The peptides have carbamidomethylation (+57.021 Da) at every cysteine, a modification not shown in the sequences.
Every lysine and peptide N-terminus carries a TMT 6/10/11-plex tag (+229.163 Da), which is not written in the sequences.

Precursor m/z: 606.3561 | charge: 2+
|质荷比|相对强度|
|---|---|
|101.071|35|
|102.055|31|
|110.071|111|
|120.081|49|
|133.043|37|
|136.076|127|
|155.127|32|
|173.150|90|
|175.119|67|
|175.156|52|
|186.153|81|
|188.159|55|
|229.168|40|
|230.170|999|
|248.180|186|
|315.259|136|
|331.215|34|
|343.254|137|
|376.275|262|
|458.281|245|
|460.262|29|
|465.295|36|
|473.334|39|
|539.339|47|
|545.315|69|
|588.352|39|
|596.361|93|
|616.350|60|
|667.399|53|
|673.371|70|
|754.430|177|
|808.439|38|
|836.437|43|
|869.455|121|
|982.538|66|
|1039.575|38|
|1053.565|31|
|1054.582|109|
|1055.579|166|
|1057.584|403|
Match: IDSAGYK (high, 99%)
Modified residues: only the fixed ones
Formula: C49[13C]8H92N10[15N]2O16
Calculated mass: 1210.6963 Da
Mass error: +1.1 ppm
Bonds covered: 6 of 6
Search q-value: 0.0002
Measured neutral mass: 1210.698 Da
Peptide ends: one end was not made by the enzyme
Order not shown by the fragments: none
Peaks accounted for: 136.076 is imm. Y, 230.170 is intact tag, 315.259 is a1, 343.254 is b1, 376.275 is y1, 458.281 is b2, 539.339 is y2, 545.315 is b3, 588.352 is a4, 596.361 is y3, 616.350 is b4, 667.399 is y4, 673.371 is b5, 754.430 is y5, 808.439 is a6, 836.437 is b6, 869.455 is y6

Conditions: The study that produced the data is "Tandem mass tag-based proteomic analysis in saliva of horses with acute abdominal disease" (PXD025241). Organism of origin: Equus caballus. Recorded for this sample: material: saliva; mixed conditions: acute abdominal disease and healthy horses with pooled internal standard. Digested with trypsin. Which instrument? Q Exactive Plus.